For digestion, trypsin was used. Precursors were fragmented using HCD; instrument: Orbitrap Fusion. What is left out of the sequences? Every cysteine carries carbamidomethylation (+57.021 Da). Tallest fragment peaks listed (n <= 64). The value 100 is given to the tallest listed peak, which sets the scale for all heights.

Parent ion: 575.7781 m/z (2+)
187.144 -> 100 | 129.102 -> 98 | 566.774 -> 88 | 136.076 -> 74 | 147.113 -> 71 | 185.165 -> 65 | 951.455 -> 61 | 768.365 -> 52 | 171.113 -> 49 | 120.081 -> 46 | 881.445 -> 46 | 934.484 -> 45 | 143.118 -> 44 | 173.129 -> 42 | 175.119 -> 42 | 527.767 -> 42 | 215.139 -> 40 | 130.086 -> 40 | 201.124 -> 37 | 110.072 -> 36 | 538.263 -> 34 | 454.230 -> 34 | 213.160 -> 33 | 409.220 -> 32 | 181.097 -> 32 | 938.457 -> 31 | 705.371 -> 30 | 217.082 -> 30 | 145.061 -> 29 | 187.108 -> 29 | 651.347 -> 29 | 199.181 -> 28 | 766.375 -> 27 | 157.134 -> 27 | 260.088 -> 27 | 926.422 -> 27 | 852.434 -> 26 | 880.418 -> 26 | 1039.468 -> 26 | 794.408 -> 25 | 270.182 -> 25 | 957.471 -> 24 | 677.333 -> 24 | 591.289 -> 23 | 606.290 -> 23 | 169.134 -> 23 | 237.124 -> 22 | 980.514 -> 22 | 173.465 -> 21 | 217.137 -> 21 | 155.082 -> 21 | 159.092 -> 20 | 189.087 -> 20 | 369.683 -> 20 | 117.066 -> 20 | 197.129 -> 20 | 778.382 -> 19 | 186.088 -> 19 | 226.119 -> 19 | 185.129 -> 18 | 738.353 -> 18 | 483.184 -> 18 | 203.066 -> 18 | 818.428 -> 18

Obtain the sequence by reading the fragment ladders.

Precursor at m/z 575.7781 and 2+, hence neutral mass 1149.542 Da.

From a start of water plus a proton (19.018), the y ions read from the C-terminal end:
y1 175.119: +156.101 = R
y3 409.220: +234.101 = possibly A + Y, or F + S, or H + P (order not shown)
y4 538.263: +129.043 = E
y5 651.347: +113.084 = L/I
y6 766.375: +115.028 = D
y7 880.418: +114.043 = N
y8 951.455: +71.037 = A
From: last y ion; to: whole peptide (MH+); difference: 199.09 = possibly A + Q (order not shown)

Reading, N- to C-terminus: {199.09}ANDLE{234.101}R (unresolved stretches are given as masses). I and L are not distinguished.

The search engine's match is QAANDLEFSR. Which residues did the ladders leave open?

Gap 199.09 -> QA (199.096)
Gap 234.101 -> FS (234.100)
Whole peptide: calculated 1149.541 Da, measured 1149.542.

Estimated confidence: 99%
Annotated peaks: 175.119 = y1 | 409.220 = y3 | 538.263 = y4 | 651.347 = y5 | 766.375 = y6 | 880.418 = y7 | 951.455 = y8 | 483.184 = b5-NH3 | 566.774 = parent-H2O++ | 120.081 = F immonium